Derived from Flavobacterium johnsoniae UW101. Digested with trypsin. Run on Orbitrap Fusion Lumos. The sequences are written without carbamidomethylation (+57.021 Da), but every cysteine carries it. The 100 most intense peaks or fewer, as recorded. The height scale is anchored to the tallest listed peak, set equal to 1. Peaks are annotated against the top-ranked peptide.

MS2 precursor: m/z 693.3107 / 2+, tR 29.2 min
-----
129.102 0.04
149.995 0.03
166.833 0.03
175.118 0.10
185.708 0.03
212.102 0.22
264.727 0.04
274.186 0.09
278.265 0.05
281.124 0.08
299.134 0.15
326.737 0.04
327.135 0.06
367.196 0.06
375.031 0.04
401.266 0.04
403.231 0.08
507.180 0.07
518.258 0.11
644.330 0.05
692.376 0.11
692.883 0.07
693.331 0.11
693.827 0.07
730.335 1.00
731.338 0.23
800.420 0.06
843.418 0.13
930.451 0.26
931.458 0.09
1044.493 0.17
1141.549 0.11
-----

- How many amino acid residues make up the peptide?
  Residue count: 12.

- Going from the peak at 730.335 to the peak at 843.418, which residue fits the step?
  That is a gap of 113.083, so it matches leucine or isoleucine (L/I) (residue mass 113.084).

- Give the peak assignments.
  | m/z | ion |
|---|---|
| 175.12 | y1+ |
| 274.19 | y2+ |
| 403.23 | y3+ |
| 518.26 | y4+ |
| 730.34 | y6+ |
| 843.42 | y7+ |
| 930.45 | y8+ |
| 1044.49 | y9+ |
| 1141.55 | y10+ |
| 212.10 | internal-PN |
| 281.12 | internal-PNS-H2O |
| 299.13 | internal-PNS |
| 731.34 | y6+ iso1 |
| 931.46 | y8+ iso1 |

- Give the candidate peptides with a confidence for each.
  1. EDPNSLPDDEVR | confident, 99%

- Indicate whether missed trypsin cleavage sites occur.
  No, none.

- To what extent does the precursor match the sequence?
  The error is -2.7 ppm relative to the theoretical m/z of 693.3126.

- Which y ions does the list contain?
  y1, y2, y3, y4, y6, y7, y8, y9 and y10.